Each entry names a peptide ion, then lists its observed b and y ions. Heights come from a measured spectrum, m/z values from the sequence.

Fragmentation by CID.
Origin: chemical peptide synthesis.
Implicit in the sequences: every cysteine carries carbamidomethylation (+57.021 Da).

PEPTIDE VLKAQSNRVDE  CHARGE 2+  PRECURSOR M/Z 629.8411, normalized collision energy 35
213.160 <3> b2
263.087 <2> y2
314.195 <1> b6²⁺
341.255 <7> b3
362.156 <1> y3
371.216 <1> b7²⁺
412.292 <20> b4
424.199 <1> y7²⁺
449.267 <8> b8²⁺
498.801 <20> b9²⁺
518.257 <4> y4
523.765 <100> y9²⁺
540.350 <10> b5
556.315 <98> b10²⁺
580.307 <24> y10²⁺
632.300 <1> y5
719.332 <31> y6
741.425 <1> b7
847.390 <42> y7
897.526 <6> b8
918.428 <89> y8
996.595 <4> b9
1046.522 <18> y9
1111.622 <1> b10
1159.607 <1> y10

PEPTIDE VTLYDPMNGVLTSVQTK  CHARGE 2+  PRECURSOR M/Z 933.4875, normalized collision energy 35
314.207 <1> b3
376.219 <6> y3
438.263 <1> y8²⁺
475.287 <7> y4
477.271 <5> b4
562.320 <18> y5
589.316 <1> y11²⁺
592.298 <19> b5
637.842 <15> y12²⁺
663.367 <20> y6
689.350 <1> b6
695.356 <6> y13²⁺
776.451 <35> y7
776.887 <35> y14²⁺
820.391 <6> b7
833.429 <22> y15²⁺
875.520 <6> y8
883.953 <3> y16²⁺
991.455 <3> b9
1046.584 <10> y10
1090.524 <15> b10
1177.625 <4> y11
1203.608 <10> b11
1274.677 <100> y12
1304.656 <7> b12
1389.704 <36> y13
1391.688 <4> b13
1490.756 <4> b14
1552.768 <7> y14
1618.815 <2> b15
1665.852 <1> y15
1719.862 <2> b16

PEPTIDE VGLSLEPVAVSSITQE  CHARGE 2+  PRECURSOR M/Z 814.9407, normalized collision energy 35
270.181 <1> b3
276.119 <3> y2
357.213 <1> b4
377.167 <11> y3
470.297 <7> b5
490.251 <3> y4
577.283 <9> y5
599.340 <32> b6
664.315 <88> y6
696.393 <3> b7
763.383 <36> y7
795.461 <20> b8
834.420 <18> y8
866.498 <33> b9
933.489 <1> y9
965.567 <100> b10
1030.542 <65> y10
1052.599 <12> b11
1139.631 <4> b12
1159.584 <14> y11
1252.715 <16> b13
1272.668 <3> y12
1353.762 <7> b14
1359.700 <3> y13
1472.784 <1> y14
1481.821 <1> b15
1529.806 <1> y15

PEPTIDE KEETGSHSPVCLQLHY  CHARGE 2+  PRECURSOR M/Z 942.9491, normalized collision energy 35
319.140 <10> y2
387.187 <1> b3
432.224 <5> y3
477.220 <1> b9²⁺
488.235 <1> b4
515.263 <1> y8²⁺
545.257 <1> b5
558.779 <1> y9²⁺
560.283 <2> y4
606.769 <1> b11²⁺
627.308 <1> y10²⁺
632.289 <3> b6
663.311 <1> b12²⁺
670.824 <1> y11²⁺
673.367 <6> y5
699.335 <1> y12²⁺
727.341 <4> b13²⁺
749.859 <3> y13²⁺
769.348 <17> b7
783.883 <11> b14²⁺
814.380 <10> y14²⁺
833.397 <11> y6
852.412 <100> b15²⁺
856.380 <26> b8
878.902 <15> y15²⁺
932.466 <1> y7
953.432 <1> b9
1029.519 <37> y8
1052.501 <11> b10
1116.551 <23> y9
1212.531 <5> b11
1253.609 <9> y10
1325.615 <10> b12
1340.642 <3> y11
1397.663 <5> y12
1453.674 <14> b13
1498.711 <5> y13
1566.758 <26> b14
1627.753 <1> y14
1756.796 <1> y15

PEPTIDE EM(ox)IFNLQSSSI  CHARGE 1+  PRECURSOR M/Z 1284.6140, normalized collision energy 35
390.169 <5> b3
393.198 <1> y4
521.257 <25> y5
537.238 <9> b4
634.341 <79> y6
651.281 <16> b5
748.384 <44> y7
764.365 <99> b6
892.423 <100> b7
895.452 <45> y8
979.455 <65> b8
1008.536 <24> y9
1066.487 <69> b9
1153.519 <64> b10
1155.571 <3> y10

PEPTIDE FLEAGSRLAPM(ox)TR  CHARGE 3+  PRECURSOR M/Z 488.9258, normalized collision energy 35
175.119 <1> y1
212.105 <1> y3²⁺
261.160 <15> b2
276.167 <1> y2
296.150 <1> y5²⁺
381.201 <1> b7²⁺
390.202 <3> b3
423.202 <1> y3
437.743 <3> b8²⁺
461.239 <4> b4
473.261 <18> b9²⁺
474.258 <3> y8²⁺
502.769 <12> y9²⁺
518.261 <1> b5
520.255 <13> y4
538.287 <10> y10²⁺
591.292 <1> y5
595.305 <1> b11²⁺
602.809 <100> y11²⁺
645.829 <1> b12²⁺
659.351 <7> y12²⁺
704.376 <1> y6
761.394 <1> b7
860.477 <1> y7
874.478 <1> b8
945.515 <1> b9
947.509 <1> y8
1189.603 <1> b11

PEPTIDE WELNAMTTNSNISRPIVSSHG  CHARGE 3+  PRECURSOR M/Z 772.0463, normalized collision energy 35
300.130 <2> y3
300.161 <2> y6²⁺
316.129 <22> b2
387.162 <4> y4
426.738 <1> y8²⁺
429.213 <8> b3
470.254 <5> y9²⁺
486.231 <3> y5
543.256 <5> b4
599.315 <1> y6
614.293 <13> b5
627.333 <5> y12²⁺
684.355 <13> y13²⁺
696.367 <10> y7
745.334 <10> b6
785.403 <47> y15²⁺
809.886 <4> b14²⁺
846.381 <1> b7
850.923 <100> y16²⁺
852.469 <19> y8
858.412 <1> b15²⁺
886.441 <51> y17²⁺
939.501 <2> y9
947.429 <3> b8
964.488 <2> b17²⁺
1051.520 <1> b19²⁺
1052.585 <1> y10
1061.472 <2> b9
1120.050 <1> b20²⁺
1148.504 <1> b10
1166.628 <1> y11
1253.660 <1> y12
1262.547 <1> b11
1367.703 <1> y13
1375.631 <1> b12

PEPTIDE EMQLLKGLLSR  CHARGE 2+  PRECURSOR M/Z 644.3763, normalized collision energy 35
261.090 <2> b2
262.151 <5> y2
273.174 <1> y5²⁺
337.221 <1> y6²⁺
372.210 <7> b6²⁺
375.235 <9> y3
389.149 <15> b3
393.763 <1> y7²⁺
400.720 <1> b7²⁺
450.305 <3> y8²⁺
457.262 <4> b8²⁺
488.319 <8> y4
502.233 <14> b4
513.804 <1> b9²⁺
514.335 <20> y9²⁺
545.341 <100> y5
557.320 <1> b10²⁺
579.855 <19> y10²⁺
615.317 <16> b5
673.436 <80> y6
743.412 <1> b6
786.520 <54> y7
800.433 <3> b7
899.604 <30> y8
913.518 <4> b8
1026.602 <3> b9
1027.662 <11> y9
1113.634 <2> b10
1158.703 <1> y10

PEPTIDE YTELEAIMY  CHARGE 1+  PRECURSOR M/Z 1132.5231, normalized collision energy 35
394.161 <1> b3
426.206 <1> y3
497.243 <1> y4
507.245 <4> b4
626.285 <2> y5
636.288 <6> b5
707.325 <34> b6
739.370 <2> y6
820.409 <100> b7
868.412 <1> y7
951.449 <87> b8
969.460 <1> y8

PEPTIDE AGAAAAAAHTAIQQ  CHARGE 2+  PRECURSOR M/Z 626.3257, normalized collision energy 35
200.103 <1> b3
271.140 <2> b4
275.135 <26> y2
342.177 <5> b5
346.677 <1> b9²⁺
388.219 <14> y3
397.201 <1> b10²⁺
413.214 <6> b6
420.222 <1> y8²⁺
432.720 <5> b11²⁺
455.741 <1> y9²⁺
459.256 <2> y4
484.251 <7> b7
489.262 <14> b12²⁺
491.259 <1> y10²⁺
526.778 <1> y11²⁺
553.291 <25> b13²⁺
555.289 <4> b8
560.304 <4> y5
562.296 <1> y12²⁺
590.807 <1> y13²⁺
692.347 <6> b9
697.363 <6> y6
768.400 <10> y7
793.395 <4> b10
839.437 <11> y8
864.432 <44> b11
910.474 <9> y9
977.516 <100> b12
981.511 <3> y10
1052.548 <1> y11
1105.575 <58> b13
1123.585 <1> y12

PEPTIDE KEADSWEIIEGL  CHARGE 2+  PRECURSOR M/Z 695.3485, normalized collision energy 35
258.145 <7> b2
318.166 <1> y3
329.182 <1> b3
359.164 <2> b6²⁺
431.250 <1> y4
444.209 <1> b4
480.227 <9> b8²⁺
531.241 <2> b5
536.769 <1> b9²⁺
544.334 <2> y5
601.290 <2> b10²⁺
629.801 <73> b11²⁺
673.377 <9> y6
717.320 <1> b6
846.363 <1> b7
859.456 <1> y7
946.488 <1> y8
959.447 <1> b8
1061.515 <1> y9
1072.531 <1> b9
1132.552 <100> y10
1201.573 <1> b10
1258.595 <1> b11
1261.595 <98> y11

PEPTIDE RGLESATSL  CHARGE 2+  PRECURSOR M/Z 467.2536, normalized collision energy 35
132.102 <2> y1
214.130 <1> b2
219.134 <58> y2
272.148 <1> b5²⁺
307.666 <1> b6²⁺
320.182 <22> y3
327.214 <2> b3
358.190 <6> b7²⁺
391.219 <4> y4
401.706 <18> b8²⁺
456.257 <11> b4
478.251 <6> y5
543.289 <5> b5
607.293 <1> y6
614.326 <35> b6
715.373 <100> b7
720.377 <1> y7
802.405 <74> b8

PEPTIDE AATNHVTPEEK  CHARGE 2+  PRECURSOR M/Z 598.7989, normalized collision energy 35
244.129 <3> b3
276.155 <37> y2
302.153 <1> y5²⁺
348.177 <1> b7²⁺
358.172 <2> b4
396.704 <1> b8²⁺
405.198 <3> y3
420.217 <12> y7²⁺
461.225 <1> b9²⁺
477.238 <22> y8²⁺
495.231 <30> b5
502.251 <100> y4
525.746 <2> b10²⁺
527.762 <54> y9²⁺
563.280 <16> y10²⁺
594.299 <9> b6
603.298 <7> y5
695.347 <78> b7
702.367 <53> y6
792.400 <2> b8
839.426 <33> y7
921.442 <97> b9
953.469 <7> y8
1050.485 <31> b10
1054.516 <6> y9
1125.553 <1> y10

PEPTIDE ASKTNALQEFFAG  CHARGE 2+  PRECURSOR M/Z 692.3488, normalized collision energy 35
287.153 <15> b6²⁺
287.171 <15> b3
294.145 <11> y3
388.219 <7> b4
441.213 <10> y4
472.246 <4> b9²⁺
502.262 <14> b5
545.780 <28> b10²⁺
570.256 <27> y5
573.299 <27> b6
613.314 <7> y11²⁺
619.314 <63> b11²⁺
654.833 <100> b12²⁺
686.383 <5> b7
698.314 <3> y6
811.398 <25> y7
814.442 <55> b8
882.436 <7> y8
943.484 <27> b9
996.479 <6> y9
1090.553 <41> b10
1097.526 <87> y10
1225.621 <1> y11
1237.621 <15> b11
1312.653 <1> y12